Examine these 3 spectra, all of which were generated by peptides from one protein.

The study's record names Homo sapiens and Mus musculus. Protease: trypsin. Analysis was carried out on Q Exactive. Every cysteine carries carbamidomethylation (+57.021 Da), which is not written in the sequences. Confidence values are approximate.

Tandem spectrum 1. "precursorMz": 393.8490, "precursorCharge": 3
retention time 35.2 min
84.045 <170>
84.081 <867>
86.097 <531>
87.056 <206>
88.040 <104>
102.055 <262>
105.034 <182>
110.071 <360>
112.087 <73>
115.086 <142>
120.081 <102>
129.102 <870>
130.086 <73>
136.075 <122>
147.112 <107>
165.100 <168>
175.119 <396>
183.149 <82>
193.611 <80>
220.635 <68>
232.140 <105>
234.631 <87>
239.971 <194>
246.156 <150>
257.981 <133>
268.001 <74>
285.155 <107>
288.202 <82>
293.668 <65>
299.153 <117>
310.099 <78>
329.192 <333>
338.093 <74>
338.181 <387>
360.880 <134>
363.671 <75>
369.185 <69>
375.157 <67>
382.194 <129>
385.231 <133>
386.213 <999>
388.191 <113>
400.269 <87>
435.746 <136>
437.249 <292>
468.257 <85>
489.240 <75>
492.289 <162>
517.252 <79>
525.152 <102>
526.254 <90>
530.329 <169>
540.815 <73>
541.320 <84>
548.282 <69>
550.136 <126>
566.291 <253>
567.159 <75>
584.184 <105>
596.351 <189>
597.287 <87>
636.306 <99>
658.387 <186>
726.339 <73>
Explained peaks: y1+ +R 175.119, y2+ +G 232.140, y3+ +P 329.192, y3++ 165.100, y4+ +G 386.213, y4++ 193.611, y6+ +PL 596.351, b5+ 584.184, y4-NH3+ 369.185, b5-NH3+ 567.159, a1+ 87.056, L/I immonium 86.097, D immonium 88.040, H immonium 110.071, R-NH3 immonium 112.087
Likeliest peptide: NGDHCPLGPGR, probability 99%

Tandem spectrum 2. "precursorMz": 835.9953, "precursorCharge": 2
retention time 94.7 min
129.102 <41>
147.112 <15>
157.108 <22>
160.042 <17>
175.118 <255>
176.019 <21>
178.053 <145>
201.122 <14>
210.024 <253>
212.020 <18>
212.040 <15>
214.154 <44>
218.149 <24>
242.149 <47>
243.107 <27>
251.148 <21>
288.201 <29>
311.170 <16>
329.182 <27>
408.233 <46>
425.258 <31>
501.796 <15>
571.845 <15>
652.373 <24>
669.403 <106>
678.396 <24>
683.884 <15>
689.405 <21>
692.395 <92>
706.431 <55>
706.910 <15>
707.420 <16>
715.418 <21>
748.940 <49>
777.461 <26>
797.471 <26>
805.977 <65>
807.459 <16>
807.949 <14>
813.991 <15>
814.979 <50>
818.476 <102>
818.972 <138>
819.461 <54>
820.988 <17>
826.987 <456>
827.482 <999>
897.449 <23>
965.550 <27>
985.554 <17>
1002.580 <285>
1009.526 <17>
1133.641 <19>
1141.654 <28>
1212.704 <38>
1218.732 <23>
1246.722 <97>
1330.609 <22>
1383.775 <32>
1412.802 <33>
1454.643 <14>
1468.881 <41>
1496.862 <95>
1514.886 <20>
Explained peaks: y1+ +R 175.118, y2+ +L 288.201, y3+ +H 425.258, y6+ +PAL 706.431, y7+ +A 777.461, y9+ +PQ 1002.580, y9++ 501.796, y13++ 715.418, b2+ +QL 242.149, b3+ +S 329.182, b6+ +LAR 669.403, b9+ +PQA 965.550, b11+ +PA 1133.641, b12+ +L 1246.722, b13+ +H 1383.775, b13++ 692.395, b14+ +L 1496.862, b14++ 748.940, y1-H2O+ 157.108, y3-NH3+ 408.233, y6-NH3+ 689.405, y9-NH3+ 985.554, y10-NH3+ 1141.654, y11-NH3+ 1212.704, y13-NH3+ 1412.802, y13-NH3++ 706.910, b3-H2O+ 311.170, b6-NH3+ 652.373, b13-NH3++ 683.884, a2+ 214.154, a12+ 1218.732, p-H2O++ 826.987, p-NH3++ 827.482, int. LS 201.122, int. LH 251.148
Likeliest peptide: QLSLARPQAPALHLR, probability 99%

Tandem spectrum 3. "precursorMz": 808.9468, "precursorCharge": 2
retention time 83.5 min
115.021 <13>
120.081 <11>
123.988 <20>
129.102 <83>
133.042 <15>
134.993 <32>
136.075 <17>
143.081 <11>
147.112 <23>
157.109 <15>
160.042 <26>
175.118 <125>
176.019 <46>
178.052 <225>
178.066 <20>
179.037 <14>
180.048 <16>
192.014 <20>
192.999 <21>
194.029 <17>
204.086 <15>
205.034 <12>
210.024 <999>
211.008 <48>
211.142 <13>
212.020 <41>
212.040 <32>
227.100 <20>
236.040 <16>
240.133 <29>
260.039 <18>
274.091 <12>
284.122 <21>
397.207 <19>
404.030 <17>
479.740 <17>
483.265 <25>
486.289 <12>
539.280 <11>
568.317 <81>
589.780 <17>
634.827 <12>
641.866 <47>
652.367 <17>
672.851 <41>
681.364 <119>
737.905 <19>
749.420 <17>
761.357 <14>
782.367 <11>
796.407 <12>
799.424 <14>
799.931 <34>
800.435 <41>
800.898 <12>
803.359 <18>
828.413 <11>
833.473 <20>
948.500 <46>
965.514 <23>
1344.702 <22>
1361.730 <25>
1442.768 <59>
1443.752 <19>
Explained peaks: y1+ +R 175.118, y8++ 483.265, y10++ +GL 568.317, y12+ +PE 1361.730, y12++ 681.364, y13++ +L 737.905, b2+ +AA 143.081, b6+ 539.280, b7+ +L 652.367, b8+ +P 749.420, b14+ 1442.768, y1-H2O+ 157.109, y8-NH3+ 948.500, y12-NH3+ 1344.702, y12-NH3++ 672.851, p-H2O++ 799.931, p-NH3++ 800.435, int. PEG 284.122, int. LPEG 397.207
Likeliest peptide: AALPEGLPEASRLHR, probability 99%

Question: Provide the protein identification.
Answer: Growth/differentiation factor 15 (GDF15, Q99988, Homo sapiens).

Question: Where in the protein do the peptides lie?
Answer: AALPEGLPEASRLHR (108-122), QLSLARPQAPALHLR (144-158), NGDHCPLGPGR (199-209).

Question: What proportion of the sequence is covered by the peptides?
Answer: 13% coverage, from 41 of 308 residues.